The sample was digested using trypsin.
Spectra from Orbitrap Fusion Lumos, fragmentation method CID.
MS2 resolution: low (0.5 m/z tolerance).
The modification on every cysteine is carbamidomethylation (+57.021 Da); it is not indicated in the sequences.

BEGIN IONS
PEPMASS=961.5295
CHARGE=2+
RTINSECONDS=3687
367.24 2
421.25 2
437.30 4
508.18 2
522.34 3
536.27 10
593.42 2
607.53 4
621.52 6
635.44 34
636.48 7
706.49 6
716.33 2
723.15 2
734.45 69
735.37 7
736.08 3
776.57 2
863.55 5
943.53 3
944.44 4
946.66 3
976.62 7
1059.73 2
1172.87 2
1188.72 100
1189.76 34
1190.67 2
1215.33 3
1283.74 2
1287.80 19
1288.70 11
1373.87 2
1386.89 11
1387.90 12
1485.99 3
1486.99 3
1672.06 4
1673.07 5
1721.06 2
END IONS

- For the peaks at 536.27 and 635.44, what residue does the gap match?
  Here the gap is 99.17, a match for valine (V) with its residue mass of 99.07.

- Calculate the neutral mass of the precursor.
  Neutral mass: 1921.044 Da; formula: (m/z − 1.00728) × 2.

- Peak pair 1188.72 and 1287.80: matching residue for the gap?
  The residue mass of valine (V) is 99.07, which matches the gap of 99.08.

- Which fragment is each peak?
  y3	421.25
b4	437.30
b5	536.27
a6	607.53
b6	635.44
b6+i	636.48
a7	706.49
b7	734.45
b7+i	735.37
y6	776.57
y7	863.55
b9	946.66
y8	976.62
b10	1059.73
y10	1188.72
y10+i	1189.76
y11	1287.80
y11+i	1288.70
b13	1373.87
y12	1386.89
y12+i	1387.90
y13	1485.99
y15	1672.06

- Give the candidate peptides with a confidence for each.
  IHADVVVPDLSQVQFVR - 99%

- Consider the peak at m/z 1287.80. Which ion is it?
  m/z 1287.80 is identified as y11, representing the last 11 residues (VPDLSQVQFVR), charge 1+.